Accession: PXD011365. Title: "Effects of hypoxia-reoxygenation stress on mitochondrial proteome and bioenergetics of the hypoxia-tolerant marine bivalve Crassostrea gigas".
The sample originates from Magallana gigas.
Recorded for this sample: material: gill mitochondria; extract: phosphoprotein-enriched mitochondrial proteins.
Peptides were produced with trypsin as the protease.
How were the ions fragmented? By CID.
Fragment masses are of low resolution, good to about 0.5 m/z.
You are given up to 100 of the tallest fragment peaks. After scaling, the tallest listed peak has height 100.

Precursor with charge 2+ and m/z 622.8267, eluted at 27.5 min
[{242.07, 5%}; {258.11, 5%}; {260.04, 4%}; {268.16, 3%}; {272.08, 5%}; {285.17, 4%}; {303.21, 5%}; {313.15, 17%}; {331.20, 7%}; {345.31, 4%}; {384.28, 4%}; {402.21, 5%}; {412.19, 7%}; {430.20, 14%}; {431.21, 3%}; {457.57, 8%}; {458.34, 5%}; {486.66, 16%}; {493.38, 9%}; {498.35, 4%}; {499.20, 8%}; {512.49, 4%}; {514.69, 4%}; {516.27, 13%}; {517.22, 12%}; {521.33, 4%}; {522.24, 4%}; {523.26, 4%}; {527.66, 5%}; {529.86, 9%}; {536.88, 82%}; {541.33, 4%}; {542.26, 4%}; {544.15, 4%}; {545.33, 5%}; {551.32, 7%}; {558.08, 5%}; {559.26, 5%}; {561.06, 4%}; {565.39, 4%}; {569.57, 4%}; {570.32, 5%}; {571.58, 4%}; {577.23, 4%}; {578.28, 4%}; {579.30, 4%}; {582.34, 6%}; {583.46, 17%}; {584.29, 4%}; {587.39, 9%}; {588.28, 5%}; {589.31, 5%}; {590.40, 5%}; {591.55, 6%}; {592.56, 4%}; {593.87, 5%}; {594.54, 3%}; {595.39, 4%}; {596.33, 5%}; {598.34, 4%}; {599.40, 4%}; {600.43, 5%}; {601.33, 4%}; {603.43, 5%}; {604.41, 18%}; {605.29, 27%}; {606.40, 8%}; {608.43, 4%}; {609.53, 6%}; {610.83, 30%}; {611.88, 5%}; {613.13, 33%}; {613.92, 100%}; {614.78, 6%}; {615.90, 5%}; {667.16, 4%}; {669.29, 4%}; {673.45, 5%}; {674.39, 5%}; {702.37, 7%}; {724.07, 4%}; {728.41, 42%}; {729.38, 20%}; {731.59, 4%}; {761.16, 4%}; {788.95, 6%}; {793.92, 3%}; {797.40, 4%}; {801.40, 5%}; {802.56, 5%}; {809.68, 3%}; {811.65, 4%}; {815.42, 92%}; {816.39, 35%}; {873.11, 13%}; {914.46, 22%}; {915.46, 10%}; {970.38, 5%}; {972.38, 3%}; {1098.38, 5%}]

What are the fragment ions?
- 613.92: precursor-H2O^2
- 815.42: y7
- 536.88: y10^2
- 728.41: y6
- 816.39: y7 iso1
- 914.46: y8
- 729.38: y6 iso1
- 313.15: b4-H2O
- 430.20: b5
- 516.27: y4
- 517.22: b6
- 915.46: y8 iso1
- 493.38: y9^2
- 412.19: b5-H2O
- 970.38: b10
- 402.21: a5
- 258.11: y2-NH3
- 242.07: b3-H2O
- 596.33: b7-H2O
- 797.40: y7-H2O
- 260.04: b3
- 498.35: y4-H2O
- 431.21: b5 iso1

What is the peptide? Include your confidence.
GDSAVSPDQLKK
How sure: 0.99

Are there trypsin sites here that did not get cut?
Yes: after K11 (1 in all).

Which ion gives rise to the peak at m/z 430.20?
Ion b5 is the peak at m/z 430.20: the first 5 residues (GDSAV), charge 1+.